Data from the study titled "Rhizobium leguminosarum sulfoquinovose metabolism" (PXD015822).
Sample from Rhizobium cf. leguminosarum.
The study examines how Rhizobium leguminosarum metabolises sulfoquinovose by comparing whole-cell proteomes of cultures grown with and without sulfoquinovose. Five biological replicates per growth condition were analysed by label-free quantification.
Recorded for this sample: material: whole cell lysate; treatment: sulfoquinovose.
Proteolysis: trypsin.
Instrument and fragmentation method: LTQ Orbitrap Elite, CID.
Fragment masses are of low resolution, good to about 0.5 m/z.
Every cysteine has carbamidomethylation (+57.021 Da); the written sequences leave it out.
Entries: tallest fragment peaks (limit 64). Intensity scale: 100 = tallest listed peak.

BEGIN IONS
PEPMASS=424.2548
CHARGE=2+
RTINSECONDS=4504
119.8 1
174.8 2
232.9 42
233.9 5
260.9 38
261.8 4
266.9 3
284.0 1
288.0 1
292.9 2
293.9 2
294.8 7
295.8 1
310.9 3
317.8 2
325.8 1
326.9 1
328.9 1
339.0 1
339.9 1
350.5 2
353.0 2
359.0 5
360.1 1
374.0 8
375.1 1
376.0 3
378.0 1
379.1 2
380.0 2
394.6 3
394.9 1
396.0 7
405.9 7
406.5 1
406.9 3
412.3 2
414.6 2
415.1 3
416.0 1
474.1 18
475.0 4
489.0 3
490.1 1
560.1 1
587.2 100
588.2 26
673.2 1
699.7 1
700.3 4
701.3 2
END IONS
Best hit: FLLDALR (more likely than not) or IFLDAIR (less likely) or FLIGEIR (less likely)
More than one peptide fits the precursor and some of the fragments.
Labelled peaks (top candidate):
359.0	y3
474.1	y4
587.2	y5
293.9	y5^2
700.3	y6
350.5	y6^2
260.9	b2
374.0	b3
489.0	b4
232.9	a2
415.1	parent-H2O^2
360.1	y3+i
375.1	b3+i
475.0	y4+i
490.1	b4+i
588.2	y5+i
701.3	y6+i